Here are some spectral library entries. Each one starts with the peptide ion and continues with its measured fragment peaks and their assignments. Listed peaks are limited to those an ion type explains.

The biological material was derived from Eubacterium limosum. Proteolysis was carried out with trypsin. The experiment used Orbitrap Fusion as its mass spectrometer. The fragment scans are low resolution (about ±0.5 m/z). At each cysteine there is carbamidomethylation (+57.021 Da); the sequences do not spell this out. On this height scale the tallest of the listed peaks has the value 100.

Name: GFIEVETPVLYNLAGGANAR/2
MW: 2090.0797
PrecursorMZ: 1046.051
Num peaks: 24
545.23 26 y6
616.28 17 y7
729.32 7 y8
758.34 19 b7-H2O
776.42 25 b7
777.28 9 b7 M+1
843.40 21 y9
972.55 10 b9
1006.46 27 y10
1007.44 13 y10 M+1
1037.21 34 precursor-H2O++
1085.57 39 b10
1119.64 20 y11
1248.58 12 b11
1249.54 10 b11 M+1
1315.59 100 y13
1316.64 48 y13 M+1
1416.62 40 y14
1417.67 18 y14 M+1
1475.68 8 b13
1545.77 25 y15
1546.73 36 b14
1547.72 15 b14 M+1
1731.85 9 b17
Confidence in the match: 0.99